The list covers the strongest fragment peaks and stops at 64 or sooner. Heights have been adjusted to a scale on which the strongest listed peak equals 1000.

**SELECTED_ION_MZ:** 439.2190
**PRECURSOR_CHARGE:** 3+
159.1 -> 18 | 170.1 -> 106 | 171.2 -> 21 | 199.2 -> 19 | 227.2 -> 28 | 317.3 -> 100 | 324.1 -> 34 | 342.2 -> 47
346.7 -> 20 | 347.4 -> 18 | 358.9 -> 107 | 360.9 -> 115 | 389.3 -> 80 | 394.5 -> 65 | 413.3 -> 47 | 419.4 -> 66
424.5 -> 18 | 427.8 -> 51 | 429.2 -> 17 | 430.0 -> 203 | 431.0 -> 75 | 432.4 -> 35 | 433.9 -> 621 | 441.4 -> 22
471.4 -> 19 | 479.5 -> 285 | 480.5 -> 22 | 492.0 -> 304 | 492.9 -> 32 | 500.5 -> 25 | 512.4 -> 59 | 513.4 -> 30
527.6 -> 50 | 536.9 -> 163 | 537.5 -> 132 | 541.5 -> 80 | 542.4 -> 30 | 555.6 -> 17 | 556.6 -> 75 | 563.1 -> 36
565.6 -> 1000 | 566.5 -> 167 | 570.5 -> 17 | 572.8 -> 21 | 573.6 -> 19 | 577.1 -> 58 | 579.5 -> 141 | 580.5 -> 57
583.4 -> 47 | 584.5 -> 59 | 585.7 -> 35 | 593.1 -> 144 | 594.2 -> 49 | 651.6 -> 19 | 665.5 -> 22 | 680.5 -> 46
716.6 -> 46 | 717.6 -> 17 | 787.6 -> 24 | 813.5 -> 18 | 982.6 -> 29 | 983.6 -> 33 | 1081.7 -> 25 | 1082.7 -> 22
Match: WGDVAAHFDVAK [99%]
Mods: none
Molecular formula: C61H86N16O17
Precursor mass error: -0.4 ppm
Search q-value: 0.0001
Fragment matches: 565.6: y11(2+), 479.5: y9(2+), 430.0: y8(2+), 536.9: y10(2+), 579.5: y5, 358.9: y6(2+), 317.3: y3, 394.5: y7(2+), 580.5: y5+i, 716.6: y6, 432.4: y4, 500.5: b9(2+), 787.6: y7, 717.6: y6+i

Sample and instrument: Origin (species): Selaginella moellendorffii. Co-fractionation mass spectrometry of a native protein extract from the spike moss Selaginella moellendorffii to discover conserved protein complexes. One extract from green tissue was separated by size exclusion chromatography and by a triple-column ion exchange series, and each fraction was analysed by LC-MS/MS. Sample details: run type: fraction series; material: green tissue; extract: native protein extract, size exclusion chromatography; fraction: SEC fraction 26. The protease used was trypsin. Measurements were performed with Orbitrap Fusion Lumos as the instrument. Expect fragment mass errors of up to 0.5 m/z.